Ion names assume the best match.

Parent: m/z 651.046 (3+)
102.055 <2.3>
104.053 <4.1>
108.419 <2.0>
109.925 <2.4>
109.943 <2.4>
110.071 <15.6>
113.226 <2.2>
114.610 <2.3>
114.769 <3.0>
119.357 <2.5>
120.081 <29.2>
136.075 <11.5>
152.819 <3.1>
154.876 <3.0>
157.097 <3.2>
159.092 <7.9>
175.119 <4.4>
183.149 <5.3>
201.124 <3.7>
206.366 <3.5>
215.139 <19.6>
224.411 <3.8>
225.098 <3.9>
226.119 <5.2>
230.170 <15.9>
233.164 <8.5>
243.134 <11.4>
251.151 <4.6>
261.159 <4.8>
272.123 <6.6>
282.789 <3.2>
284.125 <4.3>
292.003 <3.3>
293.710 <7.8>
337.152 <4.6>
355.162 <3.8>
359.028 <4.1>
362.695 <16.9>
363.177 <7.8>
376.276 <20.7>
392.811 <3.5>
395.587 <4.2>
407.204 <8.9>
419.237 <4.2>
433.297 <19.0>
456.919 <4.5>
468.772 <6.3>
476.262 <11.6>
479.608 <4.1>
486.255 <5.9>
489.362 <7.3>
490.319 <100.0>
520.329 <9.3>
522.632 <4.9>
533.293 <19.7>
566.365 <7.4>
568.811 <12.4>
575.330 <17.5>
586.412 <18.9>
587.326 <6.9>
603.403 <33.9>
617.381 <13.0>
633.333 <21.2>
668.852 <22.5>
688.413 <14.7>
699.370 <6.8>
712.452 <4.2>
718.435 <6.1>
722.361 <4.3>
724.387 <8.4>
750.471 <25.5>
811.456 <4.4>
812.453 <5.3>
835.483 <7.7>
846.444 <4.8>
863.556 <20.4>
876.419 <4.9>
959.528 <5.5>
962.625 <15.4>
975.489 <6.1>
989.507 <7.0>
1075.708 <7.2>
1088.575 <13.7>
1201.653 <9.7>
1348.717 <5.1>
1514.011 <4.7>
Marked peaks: 102.055 imm(E), 110.071 imm(H), 120.081 imm(F), 157.097 int GV, 215.139 a_2+, 226.119 int PQ, 230.170 cleaved tag, 233.164 int LF-CO, 243.134 b_2+, 251.151 int HL, 261.159 int LF, 272.123 int DGV, 363.177 int PQH, 376.276 y_1+, 433.297 y_2+, 476.262 int PQHL, 486.255 b_9-H2O++, 490.319 y_3+, 575.330 int PQHLV, 603.403 y_4+, 688.413 int PQHLVL, 750.471 y_5+, 863.556 y_6+, 876.419 b_8+, 962.625 y_7+, 989.507 b_9+, 1075.708 y_8+, 1088.575 b_10+, 1201.653 b_11+, 1348.717 b_12+
Leading candidate: IEDGVPQHLVLFLGGK[TMT6plex] (confidence 99%)
Elemental formula: C88[13C]4H148N21[15N]O24
Calculated monoisotopic mass: 1950.1141 Da
Share of listed intensity explained: 56%
Cleavages seen: 9 of 15
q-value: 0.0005
Source protein: Collagen type VI alpha 3 chain (COL6A3, A0ABI7X184)
Position in protein: 1330-1345
Measured neutral mass: 1950.116 Da
Residues the ladder does not order: I1-E2, D3-H8

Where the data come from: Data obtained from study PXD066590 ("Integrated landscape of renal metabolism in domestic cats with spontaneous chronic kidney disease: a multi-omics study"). The biological material was derived from Felis catus. Recorded for this sample: material: kidney medulla. Cleaved with trypsin. Instrument used: Orbitrap Fusion Lumos.